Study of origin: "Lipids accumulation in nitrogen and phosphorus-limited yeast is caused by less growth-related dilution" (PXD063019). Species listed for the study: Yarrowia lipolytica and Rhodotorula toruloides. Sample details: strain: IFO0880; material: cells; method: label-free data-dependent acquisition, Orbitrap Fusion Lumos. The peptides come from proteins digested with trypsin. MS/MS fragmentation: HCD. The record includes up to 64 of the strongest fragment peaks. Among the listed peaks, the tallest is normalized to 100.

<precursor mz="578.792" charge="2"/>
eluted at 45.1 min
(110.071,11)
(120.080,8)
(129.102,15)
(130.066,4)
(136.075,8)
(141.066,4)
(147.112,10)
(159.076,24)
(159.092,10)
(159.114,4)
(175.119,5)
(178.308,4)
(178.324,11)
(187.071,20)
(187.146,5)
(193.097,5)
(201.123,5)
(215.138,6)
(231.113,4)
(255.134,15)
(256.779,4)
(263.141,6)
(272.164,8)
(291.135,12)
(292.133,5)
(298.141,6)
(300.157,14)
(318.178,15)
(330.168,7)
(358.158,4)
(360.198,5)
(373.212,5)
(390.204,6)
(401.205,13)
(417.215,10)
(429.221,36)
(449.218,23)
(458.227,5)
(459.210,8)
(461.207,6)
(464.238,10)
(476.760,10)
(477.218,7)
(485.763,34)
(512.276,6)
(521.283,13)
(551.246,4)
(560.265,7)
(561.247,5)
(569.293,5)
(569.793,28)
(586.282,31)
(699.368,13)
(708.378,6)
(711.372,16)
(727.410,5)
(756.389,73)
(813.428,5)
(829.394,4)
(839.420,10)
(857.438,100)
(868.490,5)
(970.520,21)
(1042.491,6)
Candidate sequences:
1. N(deam)ALTGLHMGGGK (prob. 0.99)
Modifications: deamidation on N1; Chemical formula: C48H81N15O16S; Monoisotopic mass: 1155.5706 Da; Bond coverage: 9 of 11
Annotation:
(110.071,11) = H immonium
(120.080,8) = ?
(129.102,15) = y1-H2O
(130.066,4) = ?
(136.075,8) = ?
(141.066,4) = ?
(147.112,10) = y1
(159.076,24) = a2
(159.092,10) = ?
(159.114,4) = ?
(175.119,5) = ?
(178.308,4) = ?
(178.324,11) = ?
(187.071,20) = b2
(187.146,5) = internal-LT-CO
(193.097,5) = ?
(201.123,5) = ?
(215.138,6) = internal-LT
(231.113,4) = ?
(255.134,15) = ?
(256.779,4) = ?
(263.141,6) = ?
(272.164,8) = a3
(291.135,12) = ?
(292.133,5) = ?
(298.141,6) = ?
(300.157,14) = b3
(318.178,15) = y4
(330.168,7) = ?
(358.158,4) = ?
(360.198,5) = ?
(373.212,5) = a4
(390.204,6) = ?
(401.205,13) = b4
(417.215,10) = ?
(429.221,36) = y9^2
(449.218,23) = y5
(458.227,5) = b5
(459.210,8) = ?
(461.207,6) = ?
(464.238,10) = ?
(476.760,10) = y10-H2O^2
(477.218,7) = ?
(485.763,34) = y10^2
(512.276,6) = y11-H2O^2
(521.283,13) = y11^2
(551.246,4) = ?
(560.265,7) = ?
(561.247,5) = ?
(569.293,5) = ?
(569.793,28) = precursor-H2O^2
(586.282,31) = y6
(699.368,13) = y7
(708.378,6) = b7
(711.372,16) = ?
(727.410,5) = ?
(756.389,73) = y8
(813.428,5) = ?
(829.394,4) = ?
(839.420,10) = b8
(857.438,100) = y9
(868.490,5) = ?
(970.520,21) = y10
(1042.491,6) = ?